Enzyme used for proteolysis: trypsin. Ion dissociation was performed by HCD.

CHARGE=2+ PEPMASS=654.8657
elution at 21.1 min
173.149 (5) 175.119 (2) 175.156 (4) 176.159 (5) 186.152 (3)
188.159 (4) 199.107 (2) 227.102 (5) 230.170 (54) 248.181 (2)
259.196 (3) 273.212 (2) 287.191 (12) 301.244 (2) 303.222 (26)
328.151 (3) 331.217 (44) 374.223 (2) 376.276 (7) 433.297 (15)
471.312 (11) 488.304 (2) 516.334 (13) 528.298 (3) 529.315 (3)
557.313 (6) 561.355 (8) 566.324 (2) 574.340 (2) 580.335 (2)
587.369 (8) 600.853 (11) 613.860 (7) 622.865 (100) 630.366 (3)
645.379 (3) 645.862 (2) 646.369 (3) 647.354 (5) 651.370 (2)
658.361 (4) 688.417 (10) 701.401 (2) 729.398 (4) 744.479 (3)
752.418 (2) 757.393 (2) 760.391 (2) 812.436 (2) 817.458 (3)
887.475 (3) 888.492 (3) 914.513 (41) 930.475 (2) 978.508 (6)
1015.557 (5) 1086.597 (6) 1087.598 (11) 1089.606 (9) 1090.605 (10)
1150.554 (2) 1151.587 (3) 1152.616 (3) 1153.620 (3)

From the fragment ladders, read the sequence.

The precursor at m/z 654.8657 with charge 2+ has a neutral mass of 1307.717 Da.

y series, C-terminal residue first, counted from water plus a proton (19.018):
y1 376.276: +357.258 = K(+229.16)
y2 433.297: +57.021 = G
y3 580.335: +147.038 = M(+15.99)
y4 651.370: +71.035 = A
y5 752.418: +101.048 = T
y7 978.508: +226.090 = a gap that could be E + P
From the last y ion to the intact peptide (MH+): 330.22 = T with the terminal +229.16

Starting from a proton (1.007), the b series reads from the N-terminus:
b1 331.217: +330.210 = T with the terminal +229.16
b3 557.313: +226.096 = a gap that could be E + P
b4 658.361: +101.048 = T
b5 729.398: +71.037 = A
Taking water and the last b ion from MH+ leaves 561.32 = an unresolved gap

What the steps support is (tmt)-T(226.096 Da)TAM(ox)GK(tmt); they leave the rest open.

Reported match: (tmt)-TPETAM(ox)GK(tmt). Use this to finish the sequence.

- PE: calculated 226.095, observed 226.096
Its calculated mass is 1307.716 Da, and the precursor gives 1307.717.

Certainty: firm, 99%
Ion assignments: 376.28 [y1+], 433.30 [y2+], 580.34 [y3+], 651.37 [y4+], 752.42 [y5+], 978.51 [y7+], 331.22 [b1+], 557.31 [b3+], 658.36 [b4+], 729.40 [b5+], 516.33 [y3-CH4SO+], 587.37 [y4-CH4SO+], 688.42 [y5-CH4SO+], 817.46 [y6-CH4SO+], 914.51 [y7-CH4SO+], 812.44 [b6-CH4SO+], 303.22 [a1+], 529.32 [a3+], 630.37 [a4+], 701.40 [a5+], 622.87 [prec-CH4SO++], 645.86 [prec-H2O++], 328.15 [internal PET], 230.17 [intact tag]